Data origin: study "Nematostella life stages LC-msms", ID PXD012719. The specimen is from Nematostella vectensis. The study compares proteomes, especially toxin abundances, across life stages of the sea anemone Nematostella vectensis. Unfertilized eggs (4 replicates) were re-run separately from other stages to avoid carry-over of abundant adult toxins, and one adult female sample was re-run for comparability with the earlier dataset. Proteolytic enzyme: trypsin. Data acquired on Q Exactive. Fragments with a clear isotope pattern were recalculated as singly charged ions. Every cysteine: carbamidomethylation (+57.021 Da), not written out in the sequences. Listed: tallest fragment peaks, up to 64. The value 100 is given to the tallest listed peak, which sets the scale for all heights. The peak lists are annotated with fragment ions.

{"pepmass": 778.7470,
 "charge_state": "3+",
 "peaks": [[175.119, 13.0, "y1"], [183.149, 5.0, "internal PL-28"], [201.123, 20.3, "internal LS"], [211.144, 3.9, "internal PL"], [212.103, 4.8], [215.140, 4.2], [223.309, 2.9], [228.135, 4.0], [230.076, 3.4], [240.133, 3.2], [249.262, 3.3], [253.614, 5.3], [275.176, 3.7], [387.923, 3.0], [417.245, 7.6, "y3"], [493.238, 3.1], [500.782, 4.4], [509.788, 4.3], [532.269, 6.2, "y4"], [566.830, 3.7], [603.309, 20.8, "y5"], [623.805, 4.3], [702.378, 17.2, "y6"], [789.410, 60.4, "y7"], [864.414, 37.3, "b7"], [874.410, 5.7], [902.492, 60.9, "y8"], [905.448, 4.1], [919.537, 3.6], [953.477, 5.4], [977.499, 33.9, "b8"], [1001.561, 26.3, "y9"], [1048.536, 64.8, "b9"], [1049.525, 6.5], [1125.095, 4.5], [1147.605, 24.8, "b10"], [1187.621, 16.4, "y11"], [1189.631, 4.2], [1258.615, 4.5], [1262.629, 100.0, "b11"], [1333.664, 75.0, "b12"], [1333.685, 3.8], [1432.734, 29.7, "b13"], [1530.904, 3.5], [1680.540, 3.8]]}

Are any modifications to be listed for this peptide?
Nope.

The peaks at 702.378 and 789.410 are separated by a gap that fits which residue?
It works out to 87.032, which fits serine (S) (residue mass 87.032).

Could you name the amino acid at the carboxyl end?
Arginine [R].

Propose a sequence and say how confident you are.
CHRPLAEIAVDAVLSVADLER (firm, 99%)

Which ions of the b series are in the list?
b7, b8, b9, b10, b11, b12 and b13.

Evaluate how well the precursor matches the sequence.
The m/z should be 778.7460 in theory, so the error is +1.3 ppm.

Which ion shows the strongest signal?
mz=1262.629; ion=b11; description=the first 11 residues (CHRPLAEIAVD), charge 1+

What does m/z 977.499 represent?
The signal at m/z 977.499 is annotated b8: the first 8 residues (CHRPLAEI), charge 1+.